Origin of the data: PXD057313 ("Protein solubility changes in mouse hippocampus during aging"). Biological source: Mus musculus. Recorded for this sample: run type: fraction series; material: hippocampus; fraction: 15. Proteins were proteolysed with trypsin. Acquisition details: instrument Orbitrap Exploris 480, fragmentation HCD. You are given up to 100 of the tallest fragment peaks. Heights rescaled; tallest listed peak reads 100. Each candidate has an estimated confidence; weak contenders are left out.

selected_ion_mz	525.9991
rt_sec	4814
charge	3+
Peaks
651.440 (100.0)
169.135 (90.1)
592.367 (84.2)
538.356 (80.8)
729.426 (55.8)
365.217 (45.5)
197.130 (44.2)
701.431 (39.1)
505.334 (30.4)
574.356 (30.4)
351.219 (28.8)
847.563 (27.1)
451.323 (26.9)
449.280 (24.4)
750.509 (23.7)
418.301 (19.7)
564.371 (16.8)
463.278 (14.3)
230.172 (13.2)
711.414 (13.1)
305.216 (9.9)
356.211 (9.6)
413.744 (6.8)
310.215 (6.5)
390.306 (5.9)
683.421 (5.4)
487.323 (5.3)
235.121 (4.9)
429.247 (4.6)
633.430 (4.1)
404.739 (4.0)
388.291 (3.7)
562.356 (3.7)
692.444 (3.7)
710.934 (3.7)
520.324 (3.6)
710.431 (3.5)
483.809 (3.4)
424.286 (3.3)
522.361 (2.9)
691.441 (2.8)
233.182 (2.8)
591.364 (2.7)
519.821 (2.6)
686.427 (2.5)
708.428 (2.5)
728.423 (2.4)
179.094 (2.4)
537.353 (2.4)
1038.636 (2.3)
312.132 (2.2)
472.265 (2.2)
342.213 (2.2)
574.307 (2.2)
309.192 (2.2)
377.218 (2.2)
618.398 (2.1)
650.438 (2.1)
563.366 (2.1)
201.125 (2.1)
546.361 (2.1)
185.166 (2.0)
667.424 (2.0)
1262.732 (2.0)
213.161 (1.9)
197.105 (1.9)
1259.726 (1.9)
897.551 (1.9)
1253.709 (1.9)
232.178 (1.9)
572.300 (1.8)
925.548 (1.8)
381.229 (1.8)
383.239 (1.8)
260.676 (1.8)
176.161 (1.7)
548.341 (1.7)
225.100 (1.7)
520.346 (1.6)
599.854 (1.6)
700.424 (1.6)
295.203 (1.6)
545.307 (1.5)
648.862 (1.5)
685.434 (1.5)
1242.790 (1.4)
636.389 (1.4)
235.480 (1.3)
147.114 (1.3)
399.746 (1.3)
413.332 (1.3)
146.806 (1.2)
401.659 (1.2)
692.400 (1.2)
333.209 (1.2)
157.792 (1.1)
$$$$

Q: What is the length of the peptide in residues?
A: Length: 9 residues.

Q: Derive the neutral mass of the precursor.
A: From (m/z − 1.00728) × 3 we get 1574.975 Da.

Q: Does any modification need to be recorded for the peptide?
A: Yes. Modification entry: a TMTpro tag on the N-terminus and a TMTpro tag on K9.

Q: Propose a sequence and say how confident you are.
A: {"(+304.21)-LSSHPVLSK(+304.21)": 0.99}

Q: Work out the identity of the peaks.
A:
* 169.135 = PV-28 internal
* 185.166 = VL-28 internal
* 197.105 = SH-28 internal
* 197.130 = PV internal
* 201.125 = LS internal
* 213.161 = VL internal
* 225.100 = SH internal
* 235.121 = HP internal
* 260.676 = y2-18^2
* 305.216 = tag ion
* 310.215 = PVL internal
* 312.132 = SSH internal
* 356.211 = b4-18^2
* 365.217 = b4^2
* 390.306 = a1
* 404.739 = b5-18^2
* 413.744 = b5^2
* 418.301 = b1
* 424.286 = y5^2
* 451.323 = y1
* 463.278 = b6^2
* 483.809 = y6-18^2
* 487.323 = b2-18
* 505.334 = b2
* 519.821 = b7^2
* 520.324 = precursor-17^3
* 520.346 = y2-18
* 538.356 = y2
* 564.371 = a3
* 574.356 = b3-18
* 592.367 = b3
* 633.430 = y3-18
* 651.440 = y3
* 701.431 = a4
* 711.414 = b4-18
* 729.426 = b4
* 750.509 = y4
* 847.563 = y5
* 897.551 = a6
* 925.548 = b6
* 1038.636 = b7

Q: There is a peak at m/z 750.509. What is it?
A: m/z 750.509 is assigned as y4, that is, the last 4 residues (VLSK), charge 1+.

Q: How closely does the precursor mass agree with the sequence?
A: The theoretical m/z is 525.9953, which gives an error of +7.2 ppm.